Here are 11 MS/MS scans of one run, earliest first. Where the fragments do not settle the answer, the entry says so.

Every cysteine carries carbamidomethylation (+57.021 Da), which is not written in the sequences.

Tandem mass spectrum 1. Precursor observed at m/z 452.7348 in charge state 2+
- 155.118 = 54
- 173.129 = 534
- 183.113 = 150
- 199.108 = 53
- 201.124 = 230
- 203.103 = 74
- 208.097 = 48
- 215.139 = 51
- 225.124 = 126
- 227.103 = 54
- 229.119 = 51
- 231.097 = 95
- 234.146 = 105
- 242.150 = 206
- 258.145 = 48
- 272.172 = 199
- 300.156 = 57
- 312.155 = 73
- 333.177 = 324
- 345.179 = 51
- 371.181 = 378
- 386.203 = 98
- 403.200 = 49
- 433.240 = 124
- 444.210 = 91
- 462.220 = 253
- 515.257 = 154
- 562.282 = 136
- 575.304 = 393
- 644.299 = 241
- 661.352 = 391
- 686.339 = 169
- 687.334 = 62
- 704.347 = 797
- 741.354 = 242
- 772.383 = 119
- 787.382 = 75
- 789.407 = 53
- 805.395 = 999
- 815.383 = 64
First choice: VTEIEGEK - confident
Species: Aquifex aeolicus
Fragment assignments: 173.129 (a2+), 183.113 (b2-H2O+), 201.124 (b2+), 203.103 (int(TE-CO)), 231.097 (int(TE)), 258.145 (y2-H2O+), 300.156 (int(IEG)), 312.155 (b3-H2O+), 333.177 (y3+), 403.200 (y7++), 444.210 (y4-H2O+), 462.220 (y4+), 575.304 (y5+), 686.339 (y6-H2O+), 704.347 (y6+), 787.382 (y7-H2O+), 805.395 (y7+)
Likely interfering peptide: LQVEAQSK, charge 2, m/z 451.75; its peaks: 234.146 (y2+), 242.150 (b2+), 433.240 (y4+), 562.282 (y5+), 661.352 (y6+), 789.407 (y7+)

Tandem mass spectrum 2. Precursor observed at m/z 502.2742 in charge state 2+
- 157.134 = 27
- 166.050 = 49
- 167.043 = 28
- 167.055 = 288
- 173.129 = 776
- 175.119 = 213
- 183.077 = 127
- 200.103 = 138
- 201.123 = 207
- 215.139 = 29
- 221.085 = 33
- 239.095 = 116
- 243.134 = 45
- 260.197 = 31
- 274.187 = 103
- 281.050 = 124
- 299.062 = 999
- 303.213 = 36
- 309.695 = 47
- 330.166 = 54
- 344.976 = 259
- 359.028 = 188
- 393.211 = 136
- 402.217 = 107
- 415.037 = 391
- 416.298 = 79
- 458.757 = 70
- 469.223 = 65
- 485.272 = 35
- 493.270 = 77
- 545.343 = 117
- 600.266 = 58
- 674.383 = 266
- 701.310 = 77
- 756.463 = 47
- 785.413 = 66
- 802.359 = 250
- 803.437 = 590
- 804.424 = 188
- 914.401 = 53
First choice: SLEEEIKR - confident
Species: Aquifex aeolicus
Fragment assignments: 173.129 (a2+), 175.119 (y1+), 201.123 (b2+), 215.139 (int(LE-CO)), 243.134 (int(LE)), 303.213 (y2+), 330.166 (b3+), 393.211 (y6-H2O++), 402.217 (y6++), 416.298 (y3+), 458.757 (y7++), 493.270 (prec-H2O++), 545.343 (y4+), 674.383 (y5+), 785.413 (y6-H2O+)
Likely interfering peptide: AQTTMYMR, charge 2, m/z 501.23; its peaks: 200.103 (b2+), 469.223 (y3+), 600.266 (y4+), 701.310 (y5+), 802.359 (y6+)

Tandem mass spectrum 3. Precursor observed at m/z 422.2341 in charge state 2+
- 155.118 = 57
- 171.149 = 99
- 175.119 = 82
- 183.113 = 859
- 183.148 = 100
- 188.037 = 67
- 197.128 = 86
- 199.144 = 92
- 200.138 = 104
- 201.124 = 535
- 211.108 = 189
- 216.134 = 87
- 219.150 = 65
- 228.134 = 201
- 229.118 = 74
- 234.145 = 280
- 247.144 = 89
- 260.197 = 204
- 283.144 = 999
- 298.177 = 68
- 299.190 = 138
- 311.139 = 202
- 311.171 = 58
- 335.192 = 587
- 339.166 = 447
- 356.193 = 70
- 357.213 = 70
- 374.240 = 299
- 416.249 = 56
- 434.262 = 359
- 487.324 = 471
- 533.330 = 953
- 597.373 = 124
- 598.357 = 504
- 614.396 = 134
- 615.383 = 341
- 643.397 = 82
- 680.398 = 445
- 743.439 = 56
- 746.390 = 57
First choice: YFVVTSK - confident
Species: Aquifex aeolicus
Fragment assignments: 171.149 (int(VV-CO)), 183.113 (int(VT-H2O)), 199.144 (int(VV)), 201.124 (int(VT)), 216.134 (y2-H2O+), 219.150 (int(FV-CO)), 234.145 (y2+), 247.144 (int(FV)), 283.144 (a2+), 311.139 (b2+), 335.192 (y3+), 416.249 (y4-H2O+), 434.262 (y4+), 533.330 (y5+), 680.398 (y6+)

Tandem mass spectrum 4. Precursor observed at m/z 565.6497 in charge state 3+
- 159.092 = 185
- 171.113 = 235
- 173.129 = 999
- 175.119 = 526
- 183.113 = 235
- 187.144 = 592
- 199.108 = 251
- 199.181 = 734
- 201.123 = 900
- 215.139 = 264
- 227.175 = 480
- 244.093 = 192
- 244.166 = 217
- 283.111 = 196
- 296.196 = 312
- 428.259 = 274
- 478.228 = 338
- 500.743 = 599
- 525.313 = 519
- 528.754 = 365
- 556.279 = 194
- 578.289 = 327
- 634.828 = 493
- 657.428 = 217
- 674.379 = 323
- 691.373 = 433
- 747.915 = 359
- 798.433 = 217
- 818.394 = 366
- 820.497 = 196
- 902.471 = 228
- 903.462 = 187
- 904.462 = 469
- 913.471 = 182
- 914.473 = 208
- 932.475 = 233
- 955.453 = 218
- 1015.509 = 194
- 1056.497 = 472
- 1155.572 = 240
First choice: VTIIIVTHNMQQAAR - confident
Species: Aquifex aeolicus
Fragment assignments: 173.129 (a2+), 175.119 (y1+), 183.113 (b2-H2O+), 187.144 (int(TI-CO)), 199.181 (int(II-CO)), 201.123 (b2+), 215.139 (int(TI)), 227.175 (int(II)), 296.196 (b3-H2O+), 478.228 (y8++), 528.754 (y9++), 556.279 (y5-NH3+), 578.289 (y10++), 634.828 (y11++), 691.373 (y12++), 747.915 (y13++), 798.433 (y14++), 818.394 (y7+), 955.453 (y8+), 1056.497 (y9+), 1155.572 (y10+)

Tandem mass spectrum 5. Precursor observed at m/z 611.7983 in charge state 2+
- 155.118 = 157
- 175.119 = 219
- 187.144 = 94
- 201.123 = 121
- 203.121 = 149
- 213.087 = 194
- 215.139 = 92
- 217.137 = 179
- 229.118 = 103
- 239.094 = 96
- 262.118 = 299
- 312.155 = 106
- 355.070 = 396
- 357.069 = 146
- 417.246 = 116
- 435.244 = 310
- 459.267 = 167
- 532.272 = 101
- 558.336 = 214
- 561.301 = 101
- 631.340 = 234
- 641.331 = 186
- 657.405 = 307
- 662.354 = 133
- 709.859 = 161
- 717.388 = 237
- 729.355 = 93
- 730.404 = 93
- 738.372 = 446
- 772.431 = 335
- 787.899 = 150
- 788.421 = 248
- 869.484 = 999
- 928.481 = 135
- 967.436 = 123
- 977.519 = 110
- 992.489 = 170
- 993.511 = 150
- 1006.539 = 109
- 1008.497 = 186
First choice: VMGM(ox)AGVLDSAR - fairly confident
Species: Aquifex aeolicus
Fragment assignments: 175.119 (y1+), 203.121 (a2+), 561.301 (y5+), 717.388 (y7+), 788.421 (y8+), 928.481 (y10-CH4SO+), 992.489 (y10+)

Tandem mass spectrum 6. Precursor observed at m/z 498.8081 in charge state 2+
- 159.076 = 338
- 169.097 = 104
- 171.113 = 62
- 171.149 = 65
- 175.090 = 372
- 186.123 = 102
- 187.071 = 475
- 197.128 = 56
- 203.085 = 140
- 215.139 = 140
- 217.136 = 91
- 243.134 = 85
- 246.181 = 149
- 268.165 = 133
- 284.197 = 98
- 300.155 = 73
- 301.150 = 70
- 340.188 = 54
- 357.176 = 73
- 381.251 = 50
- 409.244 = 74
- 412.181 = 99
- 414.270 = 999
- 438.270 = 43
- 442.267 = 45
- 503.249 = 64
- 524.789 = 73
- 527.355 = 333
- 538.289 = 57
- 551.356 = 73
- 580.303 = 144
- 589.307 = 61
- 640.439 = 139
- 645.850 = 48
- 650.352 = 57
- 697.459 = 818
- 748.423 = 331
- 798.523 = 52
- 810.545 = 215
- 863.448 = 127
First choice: GELGIIPAVK - confident
Species: Aquifex aeolicus
Fragment assignments: 159.076 (a2+), 169.097 (int(PA)), 171.113 (int(LG)), 187.071 (b2+), 215.139 (int(EL-CO)), 243.134 (int(EL)), 246.181 (y2+), 268.165 (int(PAV)), 284.197 (int(LGI)), 300.155 (b3+), 357.176 (b4+), 381.251 (int(GIIP)), 414.270 (y4+), 527.355 (y5+), 640.439 (y6+), 697.459 (y7+), 810.545 (y8+)
Likely interfering peptide: AMIEGKDPLEYVK, charge 3, m/z 498.26; its peaks: 203.085 (b2+), 409.244 (y3+), 538.289 (y4+), 748.423 (y6+), 863.448 (y7+)

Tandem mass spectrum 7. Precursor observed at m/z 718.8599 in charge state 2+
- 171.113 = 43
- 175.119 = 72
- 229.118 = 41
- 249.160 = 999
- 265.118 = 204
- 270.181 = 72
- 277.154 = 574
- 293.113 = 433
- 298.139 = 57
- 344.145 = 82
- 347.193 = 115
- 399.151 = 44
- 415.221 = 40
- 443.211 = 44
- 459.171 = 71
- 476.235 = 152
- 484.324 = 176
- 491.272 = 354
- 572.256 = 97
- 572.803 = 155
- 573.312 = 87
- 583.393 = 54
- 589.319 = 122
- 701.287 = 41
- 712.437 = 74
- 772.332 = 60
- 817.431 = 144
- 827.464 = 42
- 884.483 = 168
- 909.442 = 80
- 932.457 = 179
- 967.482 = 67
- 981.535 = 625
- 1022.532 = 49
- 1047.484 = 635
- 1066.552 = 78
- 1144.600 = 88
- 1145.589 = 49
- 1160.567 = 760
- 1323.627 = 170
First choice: IYIDDVEIEAEK - confident
Species: Aquifex aeolicus
Fragment assignments: 229.118 (int(ID)), 249.160 (a2+), 277.154 (b2+), 344.145 (int(IDD)), 347.193 (y3+), 443.211 (int(IDDV)), 459.171 (int(DDVE)), 476.235 (y4+), 589.319 (y5+), 817.431 (y7+), 932.457 (y8+), 1047.484 (y9+), 1160.567 (y10+), 1323.627 (y11+)
Likely interfering peptide: YEYPGDEVPVIR, charge 2, m/z 718.86; its peaks: 175.119 (y1+), 293.113 (b2+), 484.324 (y4+), 583.393 (y5+), 712.437 (y6+), 827.464 (y7+), 884.483 (y8+), 981.535 (y9+), 1144.600 (y10+)

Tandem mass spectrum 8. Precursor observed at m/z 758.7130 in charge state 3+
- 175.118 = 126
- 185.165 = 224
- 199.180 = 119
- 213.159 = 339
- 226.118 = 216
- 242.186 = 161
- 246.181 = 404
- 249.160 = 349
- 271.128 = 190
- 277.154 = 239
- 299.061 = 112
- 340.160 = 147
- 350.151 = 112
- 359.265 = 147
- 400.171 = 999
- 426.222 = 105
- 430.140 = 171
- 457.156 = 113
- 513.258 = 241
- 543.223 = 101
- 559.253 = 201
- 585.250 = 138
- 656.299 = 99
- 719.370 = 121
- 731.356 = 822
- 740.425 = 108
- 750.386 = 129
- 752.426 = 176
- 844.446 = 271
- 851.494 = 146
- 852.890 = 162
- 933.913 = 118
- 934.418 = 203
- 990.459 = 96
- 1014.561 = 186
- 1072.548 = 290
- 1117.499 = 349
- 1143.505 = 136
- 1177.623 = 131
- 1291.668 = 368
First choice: ENGM(ox)IIINSDVDIIPDEDKK - tentative
Fragment assignments: 430.140 (b4-H2O+), 543.223 (b5-H2O+), 656.299 (b6-H2O+), 731.356 (y6+), 844.446 (y7+), 1072.548 (y9+)

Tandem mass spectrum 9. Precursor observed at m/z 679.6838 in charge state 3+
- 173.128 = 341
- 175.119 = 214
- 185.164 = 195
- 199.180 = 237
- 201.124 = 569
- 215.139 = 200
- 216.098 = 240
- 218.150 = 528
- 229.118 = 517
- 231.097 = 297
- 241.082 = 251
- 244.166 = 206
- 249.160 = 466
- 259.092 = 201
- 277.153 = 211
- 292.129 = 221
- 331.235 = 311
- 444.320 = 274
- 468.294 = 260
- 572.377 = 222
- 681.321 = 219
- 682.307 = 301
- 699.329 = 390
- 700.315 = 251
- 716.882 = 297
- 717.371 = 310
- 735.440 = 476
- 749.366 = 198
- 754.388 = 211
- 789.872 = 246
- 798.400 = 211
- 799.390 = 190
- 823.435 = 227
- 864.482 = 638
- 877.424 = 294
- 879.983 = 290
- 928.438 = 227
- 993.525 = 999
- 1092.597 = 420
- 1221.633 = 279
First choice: TNTGELTVEVEEYQLLAK - confident
Species: Aquifex aeolicus
Fragment assignments: 201.124 (y2-NH3+), 215.139 (int(LT)), 216.098 (b2+), 218.150 (y2+), 229.118 (int(VE)), 231.097 (int(EE-CO)), 241.082 (int(EE-H2O)), 259.092 (int(EE)), 292.129 (int(YQ)), 331.235 (y3+), 444.320 (y4+), 572.377 (y5+), 699.329 (b7-H2O+), 700.315 (b7-NH3+), 735.440 (y6+), 798.400 (b8-H2O+), 799.390 (b8-NH3+), 823.435 (y14-H2O++), 864.482 (y7+), 993.525 (y8+), 1092.597 (y9+), 1221.633 (y10+)

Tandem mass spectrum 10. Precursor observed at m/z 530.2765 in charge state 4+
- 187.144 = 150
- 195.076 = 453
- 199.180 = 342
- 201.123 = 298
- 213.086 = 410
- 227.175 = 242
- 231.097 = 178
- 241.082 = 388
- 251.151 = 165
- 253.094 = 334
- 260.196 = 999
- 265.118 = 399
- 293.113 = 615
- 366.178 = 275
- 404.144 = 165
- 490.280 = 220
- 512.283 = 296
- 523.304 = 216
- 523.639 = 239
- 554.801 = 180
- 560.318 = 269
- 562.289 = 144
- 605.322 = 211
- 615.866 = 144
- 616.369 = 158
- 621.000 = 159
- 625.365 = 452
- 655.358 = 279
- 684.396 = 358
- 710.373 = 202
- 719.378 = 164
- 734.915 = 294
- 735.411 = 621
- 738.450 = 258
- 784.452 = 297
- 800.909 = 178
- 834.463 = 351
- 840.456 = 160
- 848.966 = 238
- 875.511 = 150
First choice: EEYEVTHLLEHILHDLK - confident
Species: Aquifex aeolicus
Fragment assignments: 199.180 (int(LL-CO)), 201.123 (int(VT)), 227.175 (int(LL)), 231.097 (a2+), 241.082 (b2-H2O+), 251.151 (int(HL)), 253.094 (int(HD)), 260.196 (y2+), 265.118 (int(EY-CO)), 293.113 (int(EY)), 366.178 (int(LHD)), 404.144 (b3-H2O+), 490.280 (y12+++), 512.283 (y4+), 523.304 (y13+++), 523.639 (y13+++ 13C), 615.866 (y10++), 616.369 (y10++ 13C), 625.365 (y5+), 684.396 (y11++), 734.915 (y12++), 738.450 (y6+), 784.452 (y13++), 840.456 (y14-NH3++), 848.966 (y14++), 875.511 (y7+)

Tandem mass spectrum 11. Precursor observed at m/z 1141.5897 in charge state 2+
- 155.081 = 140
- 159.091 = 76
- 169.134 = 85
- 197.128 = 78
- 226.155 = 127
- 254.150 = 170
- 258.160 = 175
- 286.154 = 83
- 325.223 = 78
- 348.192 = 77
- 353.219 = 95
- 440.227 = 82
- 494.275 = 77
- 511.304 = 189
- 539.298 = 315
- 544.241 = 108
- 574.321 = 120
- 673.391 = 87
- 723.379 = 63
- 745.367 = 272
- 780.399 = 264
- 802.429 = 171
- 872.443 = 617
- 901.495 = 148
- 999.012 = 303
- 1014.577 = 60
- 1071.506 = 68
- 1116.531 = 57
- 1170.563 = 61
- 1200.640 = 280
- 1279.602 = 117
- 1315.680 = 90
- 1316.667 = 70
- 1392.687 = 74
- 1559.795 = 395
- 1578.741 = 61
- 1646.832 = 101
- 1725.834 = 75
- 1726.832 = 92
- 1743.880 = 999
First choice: WVGPVPSPFDGEIVEVNEALK - confident
Species: Aquifex aeolicus
Fragment assignments: 155.081 (int(GP)), 159.091 (Imm-W), 169.134 (int(PV-CO)), 197.128 (int(PV)), 254.150 (int(VGP)), 258.160 (a2+), 286.154 (b2+), 353.219 (int(VGPV)), 440.227 (b4+), 511.304 (a5+), 539.298 (b5+), 544.241 (int(PSPFD)), 574.321 (y5+), 673.391 (y6+), 723.379 (b7+), 780.399 (y14++), 802.429 (y7+), 872.443 (y16++), 901.495 (y8+), 999.012 (y19++), 1014.577 (y9+), 1200.640 (y11+), 1315.680 (y12+), 1559.795 (y14+), 1646.832 (y15+), 1726.832 (y16-NH3+), 1743.880 (y16+)

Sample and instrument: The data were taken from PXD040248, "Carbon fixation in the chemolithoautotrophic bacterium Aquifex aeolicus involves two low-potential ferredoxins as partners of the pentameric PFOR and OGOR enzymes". The sample comes from Aquifex aeolicus. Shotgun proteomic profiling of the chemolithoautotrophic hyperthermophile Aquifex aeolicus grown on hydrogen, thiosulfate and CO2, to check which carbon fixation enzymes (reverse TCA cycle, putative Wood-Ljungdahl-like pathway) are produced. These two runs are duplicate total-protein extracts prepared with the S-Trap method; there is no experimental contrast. Sample details: strain: VF5; material: cells; medium: SME mineral medium with thiosulfate under H2/CO2; time: late exponential phase; extract: total protein extract (5% SDS), S-Trap digestion. The sample was digested using trypsin. Peptides were fragmented with HCD and the spectra were recorded on Q Exactive.